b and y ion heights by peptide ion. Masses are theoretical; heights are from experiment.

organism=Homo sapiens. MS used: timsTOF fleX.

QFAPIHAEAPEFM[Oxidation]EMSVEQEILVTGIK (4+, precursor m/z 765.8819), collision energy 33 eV
```
1315.747|31% [y12]
1129.646|38% [y10]
1030.958|44% [b18 2+]
1000.604|24% [y9]
966.437|34% [b17 2+]
965.484|56% [b9]
894.447|100% [b8]
872.545|44% [y8]
861.936|52% [y15 2+]
743.503|24% [y7]
669.828|48% [b12 2+]
630.419|51% [y6]
614.861|44% [y11 2+]
596.293|50% [b11 2+]
517.334|36% [y5]
418.266|67% [y4]
```

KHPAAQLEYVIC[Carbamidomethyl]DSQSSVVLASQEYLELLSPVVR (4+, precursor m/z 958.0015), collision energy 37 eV
```
1532.832|9% [y13]
1321.150|16% [b24 2+]
1317.741|28% [y11]
1149.083|48% [b21 2+]
1113.565|47% [b20 2+]
1057.023|48% [b19 2+]
1038.537|55% [b9]
1025.635|28% [y9]
1007.489|49% [b18 2+]
912.551|36% [y8]
875.473|40% [b8]
783.509|18% [y7]
670.425|53% [y6]
625.848|24% [b11 2+]
569.306|74% [b10 2+]
557.341|100% [y5]
470.309|87% [y4]
```

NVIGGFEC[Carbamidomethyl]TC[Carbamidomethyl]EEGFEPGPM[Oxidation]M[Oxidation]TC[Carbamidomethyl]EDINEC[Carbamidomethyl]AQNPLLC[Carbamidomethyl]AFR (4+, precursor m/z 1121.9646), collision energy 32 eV
```
1396.551|32% [b12]
1378.584|65% [y23 2+]
1301.547|8% [y21 2+]
1118.578|100% [y9]
990.519|17% [y8]
876.476|21% [y7]
559.792|60% [y9 2+]
553.255|60% [y4]
438.742|56% [y7 2+]
393.224|43% [y3]
```